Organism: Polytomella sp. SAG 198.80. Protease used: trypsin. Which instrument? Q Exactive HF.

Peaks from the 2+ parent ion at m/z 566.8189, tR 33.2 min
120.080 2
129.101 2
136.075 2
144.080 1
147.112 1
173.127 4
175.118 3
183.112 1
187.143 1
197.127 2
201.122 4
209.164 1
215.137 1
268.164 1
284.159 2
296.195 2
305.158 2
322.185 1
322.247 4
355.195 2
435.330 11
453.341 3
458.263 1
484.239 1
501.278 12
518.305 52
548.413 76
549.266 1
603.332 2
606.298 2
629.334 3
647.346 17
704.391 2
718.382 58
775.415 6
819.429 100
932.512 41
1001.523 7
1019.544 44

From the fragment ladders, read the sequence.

Given a precursor m/z of 566.8189 and a charge of 2+, the neutral mass equals 1131.623 Da.

The y ions, taken from the C-terminus, build up from water plus a proton (19.018):
y1 175.118: +156.100 = R
y2 322.185: +147.067 = F
y4 518.305: +196.120 = perhaps P + V (order unknown)
y5 647.346: +129.041 = E
y6 718.382: +71.036 = A
y7 819.429: +101.047 = T
y8 932.512: +113.083 = L/I
y9 1019.544: +87.032 = S
End of the y ladder to MH+: 113.09 = L/I

Reading, N- to C-terminus: LSLTAE<196.120>FR (unresolved stretches are given as masses). Mass does not tell L from I, so L stands for either.

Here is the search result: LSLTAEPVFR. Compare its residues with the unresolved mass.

The gap of 196.120 is PV, calculated 196.121.
Peptide mass: 1131.629 Da (calculated).

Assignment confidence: near certain
Ion assignments: 175.118 is y1 +R, 322.185 is y2 +F, 518.305 is y4 +PV, 647.346 is y5 +E, 718.382 is y6 +A, 819.429 is y7 +T, 932.512 is y8 +L, 1019.544 is y9 +S, 201.122 is b2 +LS, 305.158 is y2-NH3, 501.278 is y4-NH3, 629.334 is y5-H2O, 183.112 is b2-H2O, 296.195 is b3-H2O, 173.127 is a2, 187.143 is internal-LT-CO, 197.127 is internal-PV, 215.137 is internal-LT, 120.080 is immonium F